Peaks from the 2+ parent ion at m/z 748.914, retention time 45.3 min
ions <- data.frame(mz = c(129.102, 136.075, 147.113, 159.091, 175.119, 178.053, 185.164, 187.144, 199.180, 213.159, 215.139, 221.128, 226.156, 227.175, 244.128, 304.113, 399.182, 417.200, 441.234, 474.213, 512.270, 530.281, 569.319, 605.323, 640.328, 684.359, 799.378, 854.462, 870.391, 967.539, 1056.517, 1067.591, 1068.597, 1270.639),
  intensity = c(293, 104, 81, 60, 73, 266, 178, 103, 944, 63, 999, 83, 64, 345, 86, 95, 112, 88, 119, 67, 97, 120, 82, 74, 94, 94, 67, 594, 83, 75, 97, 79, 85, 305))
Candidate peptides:
1. LISDTLGLDKPEPV (prob. 0.99)
Mods: none
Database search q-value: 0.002
Protein match: RNA helicase (RAM_05630, A0A9R0NS15)
Taxon: Amycolatopsis mediterranei
Precursor neutral mass: 1495.813 Da
Peptide ends: one end was not made by the enzyme
Residues whose order the peaks leave open: S3-D4, G7-L8, P11-E12, P13-V14
Assigned peaks: 199.180 = a2, 215.139 = y2, 226.156 = int KP, 227.175 = b2, 244.128 = int DK, 304.113 = int SDT, 417.200 = int ISDT, 441.234 = y4, 512.270 = b5-H2O, 530.281 = b5, 569.319 = y5, 684.359 = y6, 854.462 = y8, 967.539 = y9, 1068.597 = y10, 1270.639 = y12

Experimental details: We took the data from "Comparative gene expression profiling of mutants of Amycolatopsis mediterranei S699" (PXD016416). Origin (species): Amycolatopsis mediterranei S699. Sample conditions: material: cells. The peptides come from proteins digested with trypsin. Instrument | Q Exactive.